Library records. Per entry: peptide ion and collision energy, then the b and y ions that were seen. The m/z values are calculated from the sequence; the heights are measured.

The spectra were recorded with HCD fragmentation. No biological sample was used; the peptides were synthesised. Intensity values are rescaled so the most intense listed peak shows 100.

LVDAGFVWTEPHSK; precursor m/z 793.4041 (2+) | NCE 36
147.113 / 15 (y1) | 213.160 / 23 (b2)
234.145 / 10 (y2) | 328.187 / 26 (b3)
371.204 / 15 (y3) | 468.257 / 100 (y4)
597.299 / 8 (y5) | 603.314 / 5 (b6)
698.347 / 17 (y6) | 884.426 / 37 (y7)
983.495 / 17 (y8) | 1130.563 / 7 (y9)
1187.584 / 11 (y10) | 1258.621 / 6 (y11)
1373.648 / 10 (y12)

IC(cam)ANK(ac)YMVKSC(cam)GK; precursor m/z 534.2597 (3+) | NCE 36
147.113 / 16 (y1) | 204.134 / 21 (y2)
274.122 / 20 (b2) | 315.157 / 2 (b5++)
339.684 / 1 (y6++) | 364.165 / 30 (y3)
405.204 / 6 (y7++) | 451.197 / 92 (y4)
459.202 / 3 (b4) | 486.736 / 7 (y8++)
571.788 / 33 (y9++) | 579.292 / 87 (y5)
628.810 / 37 (y10++) | 629.308 / 17 (b5)
664.328 / 46 (y11++) | 678.360 / 63 (y6)
744.344 / 48 (y12++) | 792.371 / 2 (b6)
809.401 / 93 (y7) | 972.464 / 100 (y8)
1142.570 / 24 (y9) | 1256.613 / 16 (y10)

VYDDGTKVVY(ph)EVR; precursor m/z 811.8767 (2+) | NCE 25
175.119 / 30 (y1) | 263.139 / 17 (b2)
274.187 / 61 (y2) | 493.193 / 24 (b4)
565.784 / 88 (y9++) | 623.297 / 75 (y10++)
646.260 / 27 (y4) | 651.262 / 6 (b6)
680.811 / 100 (y11++) | 745.328 / 54 (y5)
762.343 / 80 (y12++) | 779.357 / 26 (b7)
844.396 / 64 (y6) | 878.425 / 24 (b8)
972.491 / 41 (y7) | 977.494 / 17 (b9)
1073.539 / 7 (y8) | 1130.561 / 47 (y9)
1245.588 / 8 (y10) | 1349.566 / 37 (b11)
1360.614 / 25 (y11) | 1448.635 / 7 (b12)

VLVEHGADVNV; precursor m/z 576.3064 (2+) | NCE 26
118.086 / 19 (y1) | 213.160 / 42 (b2)
232.129 / 60 (y2) | 312.228 / 3 (b3)
331.198 / 3 (y3) | 411.211 / 13 (b8++)
441.271 / 1 (b4) | 446.225 / 1 (y4)
460.745 / 8 (b9++) | 517.767 / 26 (b10++)
578.330 / 8 (b5) | 635.351 / 3 (b6)
706.388 / 13 (b7) | 711.342 / 2 (y7)
821.415 / 66 (b8) | 840.385 / 7 (y8)
920.484 / 100 (b9) | 939.453 / 32 (y9)
1034.526 / 51 (b10) | 1052.537 / 7 (y10)

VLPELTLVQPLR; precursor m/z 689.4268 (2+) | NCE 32
175.119 / 9 (y1) | 213.160 / 15 (b2)
310.213 / 3 (b3) | 385.256 / 32 (y3)
439.255 / 6 (b4) | 470.303 / 1 (y8++)
513.314 / 38 (y4) | 552.339 / 2 (b5)
583.351 / 100 (y10++) | 612.383 / 67 (y5)
639.893 / 4 (y11++) | 653.387 / 11 (b6)
725.467 / 45 (y6) | 766.471 / 2 (b7)
826.515 / 84 (y7) | 939.599 / 76 (y8)
1068.641 / 28 (y9) | 1165.694 / 62 (y10)